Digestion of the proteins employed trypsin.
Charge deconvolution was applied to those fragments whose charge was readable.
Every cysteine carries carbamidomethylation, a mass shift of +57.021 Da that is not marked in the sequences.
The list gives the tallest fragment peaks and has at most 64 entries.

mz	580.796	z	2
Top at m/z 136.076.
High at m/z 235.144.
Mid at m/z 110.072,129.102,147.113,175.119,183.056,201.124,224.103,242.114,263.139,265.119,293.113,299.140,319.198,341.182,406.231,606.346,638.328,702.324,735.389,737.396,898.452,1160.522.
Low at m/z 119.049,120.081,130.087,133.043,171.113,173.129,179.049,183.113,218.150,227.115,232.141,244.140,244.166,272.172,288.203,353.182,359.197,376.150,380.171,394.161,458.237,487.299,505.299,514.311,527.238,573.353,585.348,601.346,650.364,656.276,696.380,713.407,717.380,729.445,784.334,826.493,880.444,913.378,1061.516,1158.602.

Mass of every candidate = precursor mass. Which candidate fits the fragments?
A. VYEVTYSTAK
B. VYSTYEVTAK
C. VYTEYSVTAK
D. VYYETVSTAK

Candidate D.

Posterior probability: 99%
Peak assignments:
136.08 Imm-Y
235.14 a2
898.45 y8
129.10 y1-H2O
406.23 y4
263.14 b2
606.35 y6
735.39 y7
147.11 y1
265.12 int. YE-CO
293.11 int. YE
319.20 y3
201.12 y2-NH3
130.09 y1-NH3
376.15 int. YET-H2O
394.16 int. YET
218.15 y2
505.30 y5
359.20 y7-H2O++
1061.52 y9
717.38 y7-H2O
880.44 y8-H2O